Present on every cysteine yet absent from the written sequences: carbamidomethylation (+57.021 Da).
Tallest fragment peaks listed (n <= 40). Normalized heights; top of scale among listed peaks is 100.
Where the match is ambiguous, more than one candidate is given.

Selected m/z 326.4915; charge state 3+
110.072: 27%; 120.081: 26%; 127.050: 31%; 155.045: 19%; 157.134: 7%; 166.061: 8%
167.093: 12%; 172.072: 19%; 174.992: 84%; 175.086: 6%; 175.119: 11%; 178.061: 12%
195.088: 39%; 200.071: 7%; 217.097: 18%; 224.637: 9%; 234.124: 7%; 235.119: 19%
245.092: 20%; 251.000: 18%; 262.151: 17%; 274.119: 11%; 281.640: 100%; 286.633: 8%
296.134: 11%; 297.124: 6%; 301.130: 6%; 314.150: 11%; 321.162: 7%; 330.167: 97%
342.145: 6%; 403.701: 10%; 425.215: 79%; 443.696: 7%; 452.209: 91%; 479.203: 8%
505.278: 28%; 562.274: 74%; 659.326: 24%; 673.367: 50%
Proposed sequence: GNFPHYSR
Match confidence: confident
Molecular formula: C44H60N14O12
Error: +1.2 ppm
Share of listed intensity explained: 59%
Bonds covered: 6 of 7
Taxon: Homo sapiens
Residues whose order the peaks leave open: G1-N2
Annotated peaks:
- y(1), 175.119
- y(2), 262.151
- y(3), 425.215
- y(4), 562.274
- y(4)++, 281.640
- y(5), 659.326
- y(5)++, 330.167
- y(6)++, 403.701
- b(2), 172.072
- y(5)-H2O++, 321.162
- y(7)-NH3++, 452.209
- b(2)-NH3, 155.045
- b(3)-H2O, 301.130
- internal PH, 235.119
- immonium H, 110.072
- immonium F, 120.081

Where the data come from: The biological source of the sample is Homo sapiens. Ions fragmented via HCD.